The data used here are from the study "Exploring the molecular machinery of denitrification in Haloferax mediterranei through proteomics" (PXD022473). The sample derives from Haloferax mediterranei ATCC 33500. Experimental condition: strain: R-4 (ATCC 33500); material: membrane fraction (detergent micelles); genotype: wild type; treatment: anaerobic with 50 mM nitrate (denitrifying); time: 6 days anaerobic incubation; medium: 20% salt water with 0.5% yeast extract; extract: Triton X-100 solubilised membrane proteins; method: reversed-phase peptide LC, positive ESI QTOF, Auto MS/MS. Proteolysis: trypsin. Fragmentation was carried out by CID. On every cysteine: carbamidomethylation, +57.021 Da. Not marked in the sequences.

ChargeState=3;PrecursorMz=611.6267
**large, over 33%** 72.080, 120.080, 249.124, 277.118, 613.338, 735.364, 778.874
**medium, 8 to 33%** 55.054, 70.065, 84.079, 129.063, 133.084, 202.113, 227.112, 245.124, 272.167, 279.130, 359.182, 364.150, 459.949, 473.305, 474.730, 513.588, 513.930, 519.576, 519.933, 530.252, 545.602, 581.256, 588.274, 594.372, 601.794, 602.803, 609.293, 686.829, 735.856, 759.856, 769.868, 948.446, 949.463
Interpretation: FESPSLSHPFGTDQAGR, probability 90%
Elemental formula: C80H117N23O27
Mass error: +5.1 ppm
Bonds covered: 4 of 16
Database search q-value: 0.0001
Source protein: ABC transporter permease (dppC, I3R9W9)
Protein positions: 73-89
Species: Haloferax mediterranei
Neutral mass: 1831.858 Da
Order taken from the database: F1-E2, S5-H8, P9-R17
Peak identities: immonium P at 70.065 | immonium F at 120.080 | a_2 at 249.124 | b_2 at 277.118 | b_3 at 364.150 | y_9++ at 474.730 | y_13++ at 686.829 | y_14++ at 735.364 | y_15-H2O++ at 769.868 | y_15++ at 778.874 | y_9 at 948.446